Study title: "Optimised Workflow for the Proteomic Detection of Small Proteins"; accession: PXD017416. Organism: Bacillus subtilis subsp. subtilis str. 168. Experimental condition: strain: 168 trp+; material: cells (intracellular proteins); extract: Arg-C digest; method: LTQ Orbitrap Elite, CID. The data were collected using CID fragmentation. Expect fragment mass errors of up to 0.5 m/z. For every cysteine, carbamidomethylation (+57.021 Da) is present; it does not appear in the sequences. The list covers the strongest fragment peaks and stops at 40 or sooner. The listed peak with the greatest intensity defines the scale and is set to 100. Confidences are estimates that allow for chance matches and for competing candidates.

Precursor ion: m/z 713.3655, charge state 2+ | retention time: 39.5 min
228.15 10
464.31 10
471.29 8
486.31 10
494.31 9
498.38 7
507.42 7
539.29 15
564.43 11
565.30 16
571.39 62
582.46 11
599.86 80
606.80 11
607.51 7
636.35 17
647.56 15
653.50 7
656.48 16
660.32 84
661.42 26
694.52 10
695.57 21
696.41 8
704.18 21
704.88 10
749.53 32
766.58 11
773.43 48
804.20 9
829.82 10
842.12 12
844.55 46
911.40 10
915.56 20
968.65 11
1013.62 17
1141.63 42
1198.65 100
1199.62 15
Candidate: NIGPEAALPVMEGK
Chance of being right: 0.90
Runners-up: -
Modified residues: none; Calculated monoisotopic mass: 1424.7334 Da; Matched intensity: 73%; Backbone bonds with an ion: 8 of 13; Protein match: Bifunctional malic/malolactic enzyme (ytsJ, O34962); Species: Bacillus subtilis; Measured neutral mass: 1424.716 Da; Specificity: one end was not made by the enzyme
Annotation: 228.15: b2, 464.31: y4, 494.31: b5-17, 564.43: b6-18, 565.30: b6-17, 571.39: y11^2+, 582.46: b6, 599.86: y12^2+, 636.35: b7-17, 647.56: y13-18^2+, 653.50: b7, 656.48: y13^2+, 660.32: y6, 661.42: y6 M+1, 766.58: b8, 773.43: y7, 844.55: y8, 915.56: y9, 1141.63: y11, 1198.65: y12, 1199.62: y12 M+1